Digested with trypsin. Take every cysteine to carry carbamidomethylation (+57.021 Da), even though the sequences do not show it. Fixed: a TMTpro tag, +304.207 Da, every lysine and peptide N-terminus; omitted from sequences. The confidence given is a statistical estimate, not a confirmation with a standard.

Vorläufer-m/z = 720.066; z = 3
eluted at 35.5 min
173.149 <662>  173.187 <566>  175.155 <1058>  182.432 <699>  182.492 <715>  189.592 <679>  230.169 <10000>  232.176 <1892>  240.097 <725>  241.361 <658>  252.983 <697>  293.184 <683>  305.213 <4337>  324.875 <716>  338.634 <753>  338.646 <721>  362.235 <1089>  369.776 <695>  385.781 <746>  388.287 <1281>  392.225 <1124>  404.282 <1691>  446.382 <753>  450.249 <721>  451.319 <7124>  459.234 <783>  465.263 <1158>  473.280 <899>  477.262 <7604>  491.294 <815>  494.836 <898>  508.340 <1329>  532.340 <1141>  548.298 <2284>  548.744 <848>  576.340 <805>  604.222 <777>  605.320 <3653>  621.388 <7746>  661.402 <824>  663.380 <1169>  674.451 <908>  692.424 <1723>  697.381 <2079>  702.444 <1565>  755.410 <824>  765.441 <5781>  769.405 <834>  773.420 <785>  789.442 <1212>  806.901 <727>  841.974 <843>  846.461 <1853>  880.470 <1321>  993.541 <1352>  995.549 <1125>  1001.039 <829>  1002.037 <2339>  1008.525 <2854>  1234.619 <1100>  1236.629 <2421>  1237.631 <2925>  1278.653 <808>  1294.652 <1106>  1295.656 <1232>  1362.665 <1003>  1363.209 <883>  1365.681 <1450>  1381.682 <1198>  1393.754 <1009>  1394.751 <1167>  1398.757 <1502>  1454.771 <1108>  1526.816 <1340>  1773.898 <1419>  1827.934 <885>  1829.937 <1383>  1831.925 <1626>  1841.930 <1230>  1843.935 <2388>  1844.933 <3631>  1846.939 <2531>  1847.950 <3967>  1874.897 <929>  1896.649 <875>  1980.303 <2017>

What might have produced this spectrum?
GDAGP(+15.99)KGADGSP(+15.99)GK - 90%

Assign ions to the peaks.
whole tag at 305.213 | b1 at 362.235 | y1 at 451.319 | b2 at 477.262 | y2 at 508.340 | b3 at 548.298 | b4 at 605.320 | y3 at 621.388 | b9 2+ at 697.381 | y5 at 765.441 | b11 2+ at 769.405 | int. P(+15.99)KGAD at 789.442 | int. P(+15.99)KGADG at 846.461 | y6 at 880.470 | y8 at 1008.525 | b9 at 1393.754 | b9 isotope at 1394.751

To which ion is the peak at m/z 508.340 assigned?
mz=508.340; ion=y2; description=the last 2 residues (GK), charge 1+